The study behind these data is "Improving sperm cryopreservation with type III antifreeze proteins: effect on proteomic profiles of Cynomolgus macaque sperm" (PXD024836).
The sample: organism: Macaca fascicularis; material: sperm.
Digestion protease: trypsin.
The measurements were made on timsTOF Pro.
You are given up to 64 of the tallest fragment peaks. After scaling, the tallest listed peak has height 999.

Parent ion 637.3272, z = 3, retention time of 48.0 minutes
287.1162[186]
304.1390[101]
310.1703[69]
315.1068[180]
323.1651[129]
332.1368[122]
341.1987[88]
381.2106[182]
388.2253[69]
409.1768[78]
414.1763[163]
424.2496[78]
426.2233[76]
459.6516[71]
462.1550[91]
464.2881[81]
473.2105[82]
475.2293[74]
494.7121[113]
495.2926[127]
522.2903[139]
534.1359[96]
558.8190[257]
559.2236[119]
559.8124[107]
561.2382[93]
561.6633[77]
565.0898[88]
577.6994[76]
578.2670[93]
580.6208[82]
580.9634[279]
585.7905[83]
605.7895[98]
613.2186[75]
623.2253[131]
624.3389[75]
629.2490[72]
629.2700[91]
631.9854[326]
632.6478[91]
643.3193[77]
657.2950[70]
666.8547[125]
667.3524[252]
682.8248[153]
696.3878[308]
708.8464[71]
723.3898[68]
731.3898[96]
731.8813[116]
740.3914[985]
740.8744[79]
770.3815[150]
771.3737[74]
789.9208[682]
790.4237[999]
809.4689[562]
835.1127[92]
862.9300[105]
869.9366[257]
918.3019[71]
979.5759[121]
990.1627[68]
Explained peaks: 304.1390 a2, 310.1703 y2, 315.1068 b2-NH3, 332.1368 b2, 381.2106 y3, 414.1763 b3-NH3, 494.7121 b8 2+, 558.8190 y10 2+, 561.2382 b4-NH3, 578.2670 b4, 666.8547 y12 2+, 696.3878 y6, 708.8464 b12 2+, 731.3898 y13-H2O 2+, 731.8813 y13-NH3 2+, 740.3914 y13 2+, 789.9208 y14 2+, 790.4237 y14 2+ M+1, 809.4689 y7, 869.9366 y15 2+, 979.5759 y9
Ranked matches: {"K[Carbamyl]C[Carbamidomethyl]VFSEHGLLTTIAYK": "75%", "[Carbamyl]-KC[Carbamidomethyl]VFSEHGLLTTIAYK": "5%", "[Carbamyl]-KC[Carbamidomethyl]VFSEHGLLTTLAYK": "5%"}